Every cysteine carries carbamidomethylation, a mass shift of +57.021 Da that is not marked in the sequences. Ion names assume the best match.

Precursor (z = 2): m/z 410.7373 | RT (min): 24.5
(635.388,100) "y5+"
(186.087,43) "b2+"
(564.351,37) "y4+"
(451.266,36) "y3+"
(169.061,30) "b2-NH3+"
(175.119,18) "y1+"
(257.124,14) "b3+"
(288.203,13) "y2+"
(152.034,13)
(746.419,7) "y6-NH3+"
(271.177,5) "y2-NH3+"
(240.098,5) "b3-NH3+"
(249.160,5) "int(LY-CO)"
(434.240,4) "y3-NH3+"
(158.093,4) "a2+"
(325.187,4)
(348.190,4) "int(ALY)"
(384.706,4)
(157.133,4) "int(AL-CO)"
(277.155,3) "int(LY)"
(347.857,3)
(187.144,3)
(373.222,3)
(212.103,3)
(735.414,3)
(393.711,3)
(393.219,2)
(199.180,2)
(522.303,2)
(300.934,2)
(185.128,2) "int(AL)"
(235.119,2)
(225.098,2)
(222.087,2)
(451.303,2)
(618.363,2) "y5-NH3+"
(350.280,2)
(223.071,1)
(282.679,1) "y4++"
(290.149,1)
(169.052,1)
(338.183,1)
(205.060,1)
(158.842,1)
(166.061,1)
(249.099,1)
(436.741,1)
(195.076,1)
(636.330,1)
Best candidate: GQALYIR
Chance of being right: 95%
PTMs: none; Formula: C37H61N11O10; Calculated monoisotopic mass: 819.4603 Da; Error: -0.3 ppm; Explained intensity: 83%; Bond coverage: 5 of 6; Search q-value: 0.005; Residues the ladder does not order: G1-Q2

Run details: Proteome-wide survey of lysine lactylation in the necrotrophic plant pathogen Botrytis cinerea. Mycelial proteins from a pooled set of cultures were digested, lactylated peptides were enriched with a pan anti-lactyllysine antibody and identified by LC-MS/MS; there is no comparison between conditions. Enzyme: trypsin. MS instrument: Q Exactive HF | fragmentation: HCD.